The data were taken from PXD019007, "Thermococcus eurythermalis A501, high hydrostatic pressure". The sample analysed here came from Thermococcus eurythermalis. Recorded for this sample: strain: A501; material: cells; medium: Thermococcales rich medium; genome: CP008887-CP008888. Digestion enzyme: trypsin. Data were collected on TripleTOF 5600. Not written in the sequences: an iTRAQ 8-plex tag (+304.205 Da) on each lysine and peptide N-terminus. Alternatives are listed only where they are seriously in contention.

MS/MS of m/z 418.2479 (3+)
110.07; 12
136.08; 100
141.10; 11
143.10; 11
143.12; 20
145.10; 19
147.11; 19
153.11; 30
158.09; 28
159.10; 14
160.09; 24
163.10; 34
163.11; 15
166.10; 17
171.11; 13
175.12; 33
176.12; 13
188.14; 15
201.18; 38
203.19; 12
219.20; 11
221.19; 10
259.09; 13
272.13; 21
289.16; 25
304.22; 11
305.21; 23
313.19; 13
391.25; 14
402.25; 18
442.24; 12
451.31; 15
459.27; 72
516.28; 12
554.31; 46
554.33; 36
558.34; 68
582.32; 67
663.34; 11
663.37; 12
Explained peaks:
| m/z | ion |
|---|---|
| 136.08 | imm(Y) |
| 143.12 | int. GL-CO |
| 158.09 | y1-NH3 |
| 171.11 | int. GL |
| 175.12 | y1 |
| 272.13 | y3-NH3 |
| 289.16 | y3 |
| 305.21 | intact tag |
| 402.25 | y4 |
| 442.24 | y5-NH3 |
| 459.27 | y5 |
| 554.33 | a2 |
| 558.34 | y6 |
| 582.32 | b2 |
Likeliest peptide: NYIVGLGGR, 99%
PTMs: only the fixed ones; Precursor error: -1.9 ppm; Bond coverage: 6 of 8; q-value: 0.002; Taxon: Thermococcus eurythermalis; Precursor neutral mass: 1251.722 Da